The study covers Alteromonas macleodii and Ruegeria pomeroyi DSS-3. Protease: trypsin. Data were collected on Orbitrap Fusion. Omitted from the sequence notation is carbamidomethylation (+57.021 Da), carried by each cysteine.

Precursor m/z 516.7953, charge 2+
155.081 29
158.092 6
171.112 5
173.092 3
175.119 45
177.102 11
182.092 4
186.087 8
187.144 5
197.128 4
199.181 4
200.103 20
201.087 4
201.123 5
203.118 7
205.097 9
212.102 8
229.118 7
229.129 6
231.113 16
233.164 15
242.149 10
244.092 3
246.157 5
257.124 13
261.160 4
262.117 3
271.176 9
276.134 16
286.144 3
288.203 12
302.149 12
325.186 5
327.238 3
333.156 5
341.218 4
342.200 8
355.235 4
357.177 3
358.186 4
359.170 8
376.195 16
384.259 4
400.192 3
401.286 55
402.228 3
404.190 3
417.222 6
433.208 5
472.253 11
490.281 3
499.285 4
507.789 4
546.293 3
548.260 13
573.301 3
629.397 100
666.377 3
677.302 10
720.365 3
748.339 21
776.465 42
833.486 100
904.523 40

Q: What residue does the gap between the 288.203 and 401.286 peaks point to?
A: Observed difference: 113.083. Matching residue: leucine or isoleucine (L/I). Residue mass: 113.084.

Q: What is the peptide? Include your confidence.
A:
1) GAAGFIDLIR (prob. 0.99)

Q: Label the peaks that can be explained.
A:
- y1, 175.119
- y2, 288.203
- y3, 401.286
- y5, 629.397
- y6, 776.465
- y7, 833.486
- y8, 904.523
- b3, 200.103
- b4, 257.124
- b5, 404.190
- y1-NH3, 158.092
- y2-NH3, 271.176
- y3-NH3, 384.259
- y4-NH3, 499.285
- b3-H2O, 182.092
- a4, 229.129
- a5, 376.195
- prec-H2O(2+), 507.789
- internal GF-CO, 177.102
- internal ID-CO, 201.123
- internal GF, 205.097
- internal ID, 229.118
- internal FI-CO, 233.164
- internal FI, 261.160
- internal AGF, 276.134
- internal IDL, 342.200
- internal GFID, 433.208
Probably mixed in: LGALVETIAEMNQR [z=3] - b2 171.112, b3 242.149, b4 355.235, y3 417.222, y4 548.260, y5 677.302, y6 748.339